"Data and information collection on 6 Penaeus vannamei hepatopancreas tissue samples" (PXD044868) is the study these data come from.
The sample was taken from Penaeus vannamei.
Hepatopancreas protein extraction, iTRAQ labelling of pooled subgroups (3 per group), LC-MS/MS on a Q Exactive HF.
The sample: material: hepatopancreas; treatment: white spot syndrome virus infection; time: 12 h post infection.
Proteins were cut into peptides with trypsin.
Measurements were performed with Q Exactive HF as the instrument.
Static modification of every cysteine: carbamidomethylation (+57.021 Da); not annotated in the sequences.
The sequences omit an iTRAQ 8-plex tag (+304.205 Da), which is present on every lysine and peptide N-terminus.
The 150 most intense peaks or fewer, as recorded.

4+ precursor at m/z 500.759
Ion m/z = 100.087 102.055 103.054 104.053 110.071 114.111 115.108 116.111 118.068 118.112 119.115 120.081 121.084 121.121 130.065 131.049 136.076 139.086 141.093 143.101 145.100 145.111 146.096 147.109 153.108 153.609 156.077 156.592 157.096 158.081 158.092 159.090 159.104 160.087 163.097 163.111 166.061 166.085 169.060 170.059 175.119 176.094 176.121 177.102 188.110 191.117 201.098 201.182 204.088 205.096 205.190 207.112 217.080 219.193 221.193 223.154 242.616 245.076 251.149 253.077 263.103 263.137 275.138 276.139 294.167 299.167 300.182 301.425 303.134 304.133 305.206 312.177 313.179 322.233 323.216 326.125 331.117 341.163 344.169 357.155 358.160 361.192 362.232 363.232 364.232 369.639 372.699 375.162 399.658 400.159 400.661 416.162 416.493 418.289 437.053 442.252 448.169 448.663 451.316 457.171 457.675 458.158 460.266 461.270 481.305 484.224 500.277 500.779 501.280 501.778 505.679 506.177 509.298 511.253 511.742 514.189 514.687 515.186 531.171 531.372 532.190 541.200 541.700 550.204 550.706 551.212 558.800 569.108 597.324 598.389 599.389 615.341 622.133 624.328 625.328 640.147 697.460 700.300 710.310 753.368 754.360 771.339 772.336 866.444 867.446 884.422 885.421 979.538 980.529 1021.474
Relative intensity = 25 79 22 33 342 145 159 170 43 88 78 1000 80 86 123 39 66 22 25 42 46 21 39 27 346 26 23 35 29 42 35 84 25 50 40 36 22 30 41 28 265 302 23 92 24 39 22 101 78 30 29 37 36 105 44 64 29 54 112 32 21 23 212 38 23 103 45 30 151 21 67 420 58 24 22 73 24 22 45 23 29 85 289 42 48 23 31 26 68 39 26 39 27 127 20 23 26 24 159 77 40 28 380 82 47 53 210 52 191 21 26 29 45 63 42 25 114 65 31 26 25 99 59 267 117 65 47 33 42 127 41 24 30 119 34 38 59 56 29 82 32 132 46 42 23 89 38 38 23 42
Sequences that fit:
- GFDELLHLASEGDHR - very high
Molecular formula: C80[13C]7H134N25[15N]O28 | Calculated monoisotopic mass: 1999.0066 Da | Bond coverage: 13 of 14 | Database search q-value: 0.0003 | Observed mass: 1999.007 Da | Stretches of unproven order: G12-D13
Peak labels:
* 312.177 = y2
* 110.071 = imm(H)
* 362.232 = b1
* 175.119 = y1
* 116.111 = tag reporter
* 115.108 = tag reporter
* 114.111 = tag reporter
* 771.339 = y7
* 624.328 = b3
* 884.422 = y8
* 118.112 = tag reporter
* 121.121 = tag reporter
* 753.368 = b4
* 102.055 = imm(E)
* 119.115 = tag reporter
* 313.179 = y2 isotope
* 700.300 = y6
* 484.224 = y4
* 364.232 = internal LLH
* 481.305 = a2
* 558.800 = b7(2+)
* 772.336 = y7 isotope
* 509.298 = b2
* 363.232 = b1 isotope
* 1021.474 = y9
* 866.444 = b5
* 979.538 = b6
* 885.421 = y8 isotope
* 158.092 = y1-NH3
* 156.592 = y2(2+)
* 625.328 = b3 isotope
* 205.096 = y5(3+)
* 358.160 = internal DEL
* 242.616 = y4(2+)
* 615.341 = b8(2+)
* 294.167 = y2-H2O
* 176.121 = y1 isotope
* 867.446 = b5 isotope
* 341.163 = y9(3+)